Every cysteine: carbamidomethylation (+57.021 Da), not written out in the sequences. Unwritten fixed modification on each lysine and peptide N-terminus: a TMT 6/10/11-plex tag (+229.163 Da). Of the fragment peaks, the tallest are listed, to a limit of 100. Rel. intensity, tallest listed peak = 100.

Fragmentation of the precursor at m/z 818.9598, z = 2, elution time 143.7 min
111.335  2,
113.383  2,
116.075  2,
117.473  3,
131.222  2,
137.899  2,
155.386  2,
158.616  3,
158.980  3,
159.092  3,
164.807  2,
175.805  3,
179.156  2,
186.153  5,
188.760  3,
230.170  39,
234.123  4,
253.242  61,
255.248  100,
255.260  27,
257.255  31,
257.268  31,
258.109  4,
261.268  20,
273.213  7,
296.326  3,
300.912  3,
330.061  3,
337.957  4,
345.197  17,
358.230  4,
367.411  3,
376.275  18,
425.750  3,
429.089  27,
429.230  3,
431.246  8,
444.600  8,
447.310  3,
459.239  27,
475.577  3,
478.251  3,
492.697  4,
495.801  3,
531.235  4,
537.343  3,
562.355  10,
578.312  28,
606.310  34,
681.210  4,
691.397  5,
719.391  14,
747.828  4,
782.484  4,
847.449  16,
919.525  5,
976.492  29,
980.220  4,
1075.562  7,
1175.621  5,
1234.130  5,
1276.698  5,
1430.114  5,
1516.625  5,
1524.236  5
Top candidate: DNFIQEVWK (high)
Elemental formula: C71[13C]8H119N15[15N]2O20; Precursor error: +1.5 ppm; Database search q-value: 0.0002; Protein match: Valine--tRNA ligase (A0A3Q2DI65); Precursor neutral mass: 1635.905 Da; Order not fixed by the main ion series: none
Ions assigned:
159.092,imm W
230.170,tag ion
345.197,b1
376.275,y1
431.246,a2
459.239,b2
562.355,y2
578.312,a3
606.310,b3
691.397,a4
719.391,b4
847.449,b5
976.492,b6
1075.562,b7

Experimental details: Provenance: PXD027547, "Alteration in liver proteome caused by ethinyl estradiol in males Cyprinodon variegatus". Source species: Cyprinodon variegatus. Sample details: run type: fraction series; material: liver; sex: male; TMT mix: 5 ethinyl estradiol 100 ng/L pools and 5 solvent control (DMSO) pools; time: 7 days exposure. The digesting enzyme was trypsin. The instrument in this experiment was LTQ Orbitrap Elite.